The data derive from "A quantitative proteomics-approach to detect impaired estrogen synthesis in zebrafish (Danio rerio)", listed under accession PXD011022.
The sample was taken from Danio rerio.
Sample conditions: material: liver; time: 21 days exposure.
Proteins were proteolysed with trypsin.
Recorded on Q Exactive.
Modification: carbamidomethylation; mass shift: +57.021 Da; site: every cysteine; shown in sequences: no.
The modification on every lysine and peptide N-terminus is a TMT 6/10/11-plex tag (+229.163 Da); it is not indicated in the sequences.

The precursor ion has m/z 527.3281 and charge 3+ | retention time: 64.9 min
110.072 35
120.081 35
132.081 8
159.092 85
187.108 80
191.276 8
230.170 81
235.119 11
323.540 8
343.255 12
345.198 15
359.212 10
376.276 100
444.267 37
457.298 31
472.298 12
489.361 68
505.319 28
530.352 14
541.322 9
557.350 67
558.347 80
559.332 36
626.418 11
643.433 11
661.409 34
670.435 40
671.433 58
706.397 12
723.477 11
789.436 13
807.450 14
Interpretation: INTLWPHIK (confident, 99%)
Modified residues: only the fixed ones | Formula: C70[13C]8H124N16[15N]2O16 | Theoretical neutral mass: 1578.9652 Da | From protein: Formimidoyltransferase-cyclodeaminase (ftcd, A0A8M1PIL2)
Interpreted peaks: 376.28 = y1; 159.09 = immonium W; 230.17 = cleaved tag; 558.35 = b3; 489.36 = y2; 671.43 = b4; 110.07 = immonium H; 457.30 = b2; 530.35 = a3; 343.26 = b1; 643.43 = a4; 723.48 = y4; 626.42 = y3; 235.12 = int PH; 541.32 = b3-17